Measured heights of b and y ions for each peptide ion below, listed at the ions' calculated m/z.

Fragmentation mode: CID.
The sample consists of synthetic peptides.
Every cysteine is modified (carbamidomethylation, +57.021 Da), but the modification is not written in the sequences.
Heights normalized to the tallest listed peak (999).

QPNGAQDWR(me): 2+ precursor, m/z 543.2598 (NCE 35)
189.135 320 y1
226.119 40 b2
309.653 20 y4²⁺
340.162 10 b3
345.172 20 y5²⁺
375.214 999 y2
430.704 639 y7²⁺
468.220 40 b5
479.230 30 y8²⁺
490.241 579 y3
618.299 989 y4
689.337 100 y5
711.306 370 b7
746.358 130 y6
860.401 120 y7
897.385 160 b8
957.454 90 y8

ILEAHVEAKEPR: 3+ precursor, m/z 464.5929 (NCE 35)
227.175 80 b2
272.172 100 y2
300.677 80 y5²⁺
356.218 20 b3
401.214 20 y3
427.255 50 b4
483.262 40 y8²⁺
518.780 100 y9²⁺
560.803 100 b10²⁺
583.302 999 y10²⁺
639.844 270 y11²⁺
792.425 40 b7

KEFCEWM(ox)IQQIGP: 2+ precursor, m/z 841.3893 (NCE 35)
286.176 30 y3
405.213 20 b3
414.235 40 y4
542.293 40 y5
565.244 30 b4
570.746 10 b8²⁺
634.776 30 b9²⁺
655.377 50 y6
694.286 110 b5
698.805 350 b10²⁺
755.347 999 b11²⁺
783.858 649 b12²⁺
802.413 60 y7
880.366 100 b6
988.492 50 y8
1027.401 60 b7
1117.535 20 y9
1140.485 150 b8
1268.544 110 b9
1277.565 10 y10
1396.602 100 b10
1509.687 70 b11
1566.708 10 b12

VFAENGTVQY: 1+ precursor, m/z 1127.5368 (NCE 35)
409.208 33 y3
447.224 65 b4
510.256 33 y4
561.267 82 b5
567.277 49 y5
618.288 98 b6
681.320 246 y6
719.336 246 b7
810.363 147 y7
818.404 966 b8
881.400 262 y8
946.463 999 b9

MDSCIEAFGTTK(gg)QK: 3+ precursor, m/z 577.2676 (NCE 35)
247.075 270 b2
259.158 10 y3²⁺
275.171 80 y2
309.682 40 y4²⁺
334.107 40 b3
360.206 70 y5²⁺
388.717 170 y6²⁺
462.251 270 y7²⁺
494.137 80 b4
497.769 250 y8²⁺
517.309 230 y3
562.291 190 y9²⁺
607.221 90 b5
618.357 330 y4
698.848 170 y11²⁺
719.405 260 y5
728.316 70 b12²⁺
736.264 180 b6
742.364 999 y12²⁺
776.426 509 y6
792.345 80 b13²⁺
799.878 949 y13²⁺
807.301 280 b7
923.495 110 y7
954.370 70 b8
994.532 60 y8
1011.391 40 b9
1123.574 20 y9